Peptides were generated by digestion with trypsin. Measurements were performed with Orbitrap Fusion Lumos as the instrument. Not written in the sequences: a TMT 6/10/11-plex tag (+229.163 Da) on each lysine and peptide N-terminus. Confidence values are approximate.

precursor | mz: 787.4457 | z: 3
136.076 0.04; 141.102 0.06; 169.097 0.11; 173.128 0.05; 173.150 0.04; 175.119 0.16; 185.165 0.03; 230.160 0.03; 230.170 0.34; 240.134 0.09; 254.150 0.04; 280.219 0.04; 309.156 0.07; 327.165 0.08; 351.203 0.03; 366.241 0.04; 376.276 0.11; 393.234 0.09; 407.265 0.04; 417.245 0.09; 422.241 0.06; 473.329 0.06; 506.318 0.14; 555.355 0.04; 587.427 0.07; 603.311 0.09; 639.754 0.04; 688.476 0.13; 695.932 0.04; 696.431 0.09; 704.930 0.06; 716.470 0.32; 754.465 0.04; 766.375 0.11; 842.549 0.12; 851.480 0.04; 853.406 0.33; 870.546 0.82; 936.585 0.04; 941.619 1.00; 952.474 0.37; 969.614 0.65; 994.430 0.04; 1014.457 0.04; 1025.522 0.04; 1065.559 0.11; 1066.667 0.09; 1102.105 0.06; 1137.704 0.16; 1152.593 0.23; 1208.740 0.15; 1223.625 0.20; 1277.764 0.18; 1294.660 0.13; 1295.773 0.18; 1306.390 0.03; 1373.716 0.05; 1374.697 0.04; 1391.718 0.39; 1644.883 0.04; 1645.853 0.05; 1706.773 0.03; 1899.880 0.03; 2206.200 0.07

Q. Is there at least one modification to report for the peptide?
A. No, none to report.

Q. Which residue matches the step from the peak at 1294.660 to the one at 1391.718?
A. Gap 97.058: proline (P), residue mass 97.053.

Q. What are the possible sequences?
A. KEPGVPAASIVSYGELER 0.99

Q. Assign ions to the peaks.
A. 175.119 [y1] | 417.245 [y3] | 603.311 [y5] | 766.375 [y6] | 853.406 [y7] | 952.474 [y8] | 1065.559 [y9] | 1152.593 [y10] | 1223.625 [y11] | 1294.660 [y12] | 1391.718 [y13] | 587.427 [b1] | 716.470 [b2] | 407.265 [b3^2] | 870.546 [b4] | 969.614 [b5] | 1066.667 [b6] | 1137.704 [b7] | 1208.740 [b8] | 1295.773 [b9] | 704.930 [b10^2] | 754.465 [b11^2] | 1373.716 [y13-H2O] | 1374.697 [y13-NH3] | 1277.764 [b9-H2O] | 695.932 [b10-H2O^2] | 688.476 [a2] | 842.549 [a4] | 941.619 [a5] | 141.102 [internal PA-CO] | 169.097 [internal PA] | 240.134 [internal PAA] | 254.150 [internal PGV] | 327.165 [internal PAAS] | 351.203 [internal PGVP] | 422.241 [internal PGVPA] | 136.076 [Y immonium] | 230.170 [intact tag]

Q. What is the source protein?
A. Myosin heavy chain 14 (MYH14, A0A8I3P4Q1), residues 263 to 280.

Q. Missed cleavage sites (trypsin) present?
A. 1 missed: after K1.

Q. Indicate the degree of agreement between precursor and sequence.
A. Calculated m/z 787.4457 implies an error of 0.0 ppm.

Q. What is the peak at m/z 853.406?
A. m/z: 853.406 | Ion: y7 | Description: the last 7 residues (SYGELER), charge 1+